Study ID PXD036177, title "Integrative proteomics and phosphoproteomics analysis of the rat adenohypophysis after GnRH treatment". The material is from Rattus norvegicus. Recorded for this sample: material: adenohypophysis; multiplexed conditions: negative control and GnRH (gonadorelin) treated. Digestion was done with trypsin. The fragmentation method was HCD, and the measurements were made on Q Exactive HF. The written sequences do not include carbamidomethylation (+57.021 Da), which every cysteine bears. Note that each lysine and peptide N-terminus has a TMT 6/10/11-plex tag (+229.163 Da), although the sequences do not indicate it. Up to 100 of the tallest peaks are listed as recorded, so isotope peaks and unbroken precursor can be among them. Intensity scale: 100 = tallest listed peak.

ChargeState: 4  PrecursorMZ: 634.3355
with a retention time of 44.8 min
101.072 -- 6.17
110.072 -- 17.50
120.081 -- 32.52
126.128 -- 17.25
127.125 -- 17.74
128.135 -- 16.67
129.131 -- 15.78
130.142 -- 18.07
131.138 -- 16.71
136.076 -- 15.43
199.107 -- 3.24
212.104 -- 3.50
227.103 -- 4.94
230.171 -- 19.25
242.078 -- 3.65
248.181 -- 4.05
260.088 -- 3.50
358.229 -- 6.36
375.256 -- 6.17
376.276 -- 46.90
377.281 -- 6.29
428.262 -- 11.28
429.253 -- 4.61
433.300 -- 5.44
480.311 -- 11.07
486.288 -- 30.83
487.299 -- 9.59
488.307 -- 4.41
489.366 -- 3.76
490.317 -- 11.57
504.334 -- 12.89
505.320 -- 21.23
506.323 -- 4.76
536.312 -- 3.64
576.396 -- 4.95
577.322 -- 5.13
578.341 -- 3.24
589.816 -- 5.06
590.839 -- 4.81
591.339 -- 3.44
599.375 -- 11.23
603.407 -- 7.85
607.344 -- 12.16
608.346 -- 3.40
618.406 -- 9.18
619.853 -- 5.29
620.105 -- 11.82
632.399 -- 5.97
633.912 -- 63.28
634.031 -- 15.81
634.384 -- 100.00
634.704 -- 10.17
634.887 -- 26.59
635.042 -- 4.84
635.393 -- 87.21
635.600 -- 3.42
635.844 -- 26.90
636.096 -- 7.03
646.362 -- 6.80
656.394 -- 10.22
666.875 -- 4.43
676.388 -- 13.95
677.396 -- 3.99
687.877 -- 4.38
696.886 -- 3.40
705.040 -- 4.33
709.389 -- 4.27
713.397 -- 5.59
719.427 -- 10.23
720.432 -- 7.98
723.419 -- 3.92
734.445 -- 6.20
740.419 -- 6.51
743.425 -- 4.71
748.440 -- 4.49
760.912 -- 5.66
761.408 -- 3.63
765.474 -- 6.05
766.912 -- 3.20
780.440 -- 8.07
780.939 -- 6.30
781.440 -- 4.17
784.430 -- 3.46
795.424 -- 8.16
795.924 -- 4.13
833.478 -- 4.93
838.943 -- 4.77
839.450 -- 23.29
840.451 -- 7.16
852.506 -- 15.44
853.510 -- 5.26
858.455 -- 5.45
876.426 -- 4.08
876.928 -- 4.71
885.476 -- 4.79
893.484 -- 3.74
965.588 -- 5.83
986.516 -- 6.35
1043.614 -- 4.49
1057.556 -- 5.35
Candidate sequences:
1) QQLGSDSGDVESHLSFLEK (secure)
Elemental formula: C104[13C]8H178N26[15N]2O38
Precursor mass error: +2.5 ppm
Matched intensity: 36%
Bond coverage: 14 of 18
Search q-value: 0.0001
Protein match: Apolipoprotein A-IV (Apoa4, P02651)
Location: 327-345
Species: Rattus norvegicus
Neutral mass: 2533.313 Da
Stretches of unproven order: D9-H13
Ion assignments:
376.276,y1 +K
505.320,y2 +E
618.406,y3 +L
765.474,y4 +F
852.506,y5 +S
965.588,y6 +L
766.912,y11++
795.424,y12++ +G
838.943,y13++ +S
358.229,b1 +Q
486.288,b2 +Q
599.375,b3 +L
656.394,b4 +G
743.425,b5 +S
858.455,b6 +D
748.440,y4-NH3
876.426,b15-H2O++
242.078,internal-GSD-H2O
260.088,internal-GSD
101.072,Q immonium
110.072,H immonium
120.081,F immonium
230.171,intact tag
126.128,tag reporter
127.125,tag reporter
128.135,tag reporter
129.131,tag reporter
130.142,tag reporter
131.138,tag reporter
377.281,y1 isotope
506.323,y2 isotope
795.924,y12++ isotope
853.510,y5 isotope
876.928,b15-H2O++ isotope